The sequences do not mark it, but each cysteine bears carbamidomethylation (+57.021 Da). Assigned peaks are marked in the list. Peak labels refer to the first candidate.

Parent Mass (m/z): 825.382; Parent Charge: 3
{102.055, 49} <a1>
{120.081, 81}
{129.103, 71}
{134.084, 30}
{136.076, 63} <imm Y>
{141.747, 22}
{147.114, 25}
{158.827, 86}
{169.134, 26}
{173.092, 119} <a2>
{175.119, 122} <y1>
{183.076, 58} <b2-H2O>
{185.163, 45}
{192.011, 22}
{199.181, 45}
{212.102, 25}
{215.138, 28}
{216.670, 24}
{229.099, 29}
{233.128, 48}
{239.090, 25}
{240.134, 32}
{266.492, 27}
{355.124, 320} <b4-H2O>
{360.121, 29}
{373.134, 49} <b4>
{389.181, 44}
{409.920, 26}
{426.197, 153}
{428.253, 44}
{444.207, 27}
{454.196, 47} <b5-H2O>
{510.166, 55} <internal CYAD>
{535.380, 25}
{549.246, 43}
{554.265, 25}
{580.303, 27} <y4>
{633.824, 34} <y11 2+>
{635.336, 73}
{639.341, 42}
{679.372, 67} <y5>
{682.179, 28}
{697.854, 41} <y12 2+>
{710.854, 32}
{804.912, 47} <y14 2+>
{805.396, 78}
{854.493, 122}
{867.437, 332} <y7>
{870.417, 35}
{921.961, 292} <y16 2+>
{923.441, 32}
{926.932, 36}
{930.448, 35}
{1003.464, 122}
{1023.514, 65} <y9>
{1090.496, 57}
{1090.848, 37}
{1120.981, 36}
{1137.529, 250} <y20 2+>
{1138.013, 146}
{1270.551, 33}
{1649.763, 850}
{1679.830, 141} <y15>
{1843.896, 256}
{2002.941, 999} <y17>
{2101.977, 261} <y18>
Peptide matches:
#1 EAGDVCYADVQKDGVGMVEYLR | 99%
Formula: C105H164N28O37S2; Calculated monoisotopic mass: 2473.1254 Da; Share of listed intensity explained: 52%; Bond coverage: 13 of 21; Protein match: Serine/arginine-rich splicing factor 9 (SRSF9, Q13242); Species: Homo sapiens; Measured neutral mass: 2473.124 Da

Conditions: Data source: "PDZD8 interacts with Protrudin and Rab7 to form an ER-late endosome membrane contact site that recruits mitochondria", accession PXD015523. The sample material stems from Homo sapiens. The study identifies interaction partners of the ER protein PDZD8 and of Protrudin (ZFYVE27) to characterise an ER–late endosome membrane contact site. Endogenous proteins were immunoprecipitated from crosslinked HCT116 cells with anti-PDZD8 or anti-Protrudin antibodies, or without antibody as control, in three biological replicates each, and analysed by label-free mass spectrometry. Experimental condition: strain: HCT116; material: cells; treatment: DSP crosslinking; extract: immunoprecipitation, on-bead tryptic digest. Digestion was done with trypsin. Which instrument? Q Exactive Plus. Fragment m/z values are singly charged equivalents where a charge could be assigned, and as recorded otherwise.